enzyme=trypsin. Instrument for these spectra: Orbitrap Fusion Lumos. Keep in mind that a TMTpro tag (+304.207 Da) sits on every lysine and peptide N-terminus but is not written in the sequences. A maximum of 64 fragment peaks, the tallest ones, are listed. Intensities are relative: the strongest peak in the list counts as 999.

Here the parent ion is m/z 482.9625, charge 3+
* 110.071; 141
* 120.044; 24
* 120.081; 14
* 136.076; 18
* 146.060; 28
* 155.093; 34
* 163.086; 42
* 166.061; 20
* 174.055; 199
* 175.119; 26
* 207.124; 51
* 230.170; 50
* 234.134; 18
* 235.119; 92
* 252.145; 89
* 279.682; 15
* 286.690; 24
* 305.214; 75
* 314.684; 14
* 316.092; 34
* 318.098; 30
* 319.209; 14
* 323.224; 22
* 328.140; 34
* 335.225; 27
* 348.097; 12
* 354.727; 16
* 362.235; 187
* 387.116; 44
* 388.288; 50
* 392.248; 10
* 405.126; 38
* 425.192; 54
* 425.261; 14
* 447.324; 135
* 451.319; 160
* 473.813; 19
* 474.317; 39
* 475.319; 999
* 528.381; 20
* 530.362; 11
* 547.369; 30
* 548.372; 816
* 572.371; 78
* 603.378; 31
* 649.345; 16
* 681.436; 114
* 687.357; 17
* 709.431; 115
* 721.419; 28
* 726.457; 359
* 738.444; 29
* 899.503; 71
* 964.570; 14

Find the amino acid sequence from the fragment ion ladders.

The neutral mass is 1445.866 Da for the 3+ precursor at m/z 482.9625.

y ladder from the C-terminus, baseline water + proton = 19.018:
y1 451.319: +432.301 = K(+304.21)
y2 548.372: +97.053 = P
y3 738.444: +190.072 = W(+3.99)
MH+ minus the last y ion: 708.43 = a stretch of undetermined residues

b series, N-terminal residue first, counted from a proton (1.007):
b1 362.235: +361.228 = G with the terminal +304.21
b2 475.319: +113.084 = L/I
b3 572.371: +97.052 = P
b4 709.431: +137.060 = H
b5 899.503: +190.072 = W(+3.99)
From the final b ion to the whole peptide (MH+ minus water): 529.36 = maybe K(+304.21) + P; order not shown

Match: GLPHW(+3.99)PK, calculated mass 1445.864 Da. Caveat: nothing in these steps tells L from I.

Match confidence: high
Ions assigned:
110.071 imm(H)
207.124 int. PH-28
235.119 int. PH
305.214 tag ion
328.140 int. HW(+3.99)
362.235 b1
425.192 int. PHW(+3.99)
447.324 a2
451.319 y1
475.319 b2
530.362 y2-18
548.372 y2
572.371 b3
681.436 a4
709.431 b4
721.419 y3-17
738.444 y3
899.503 b5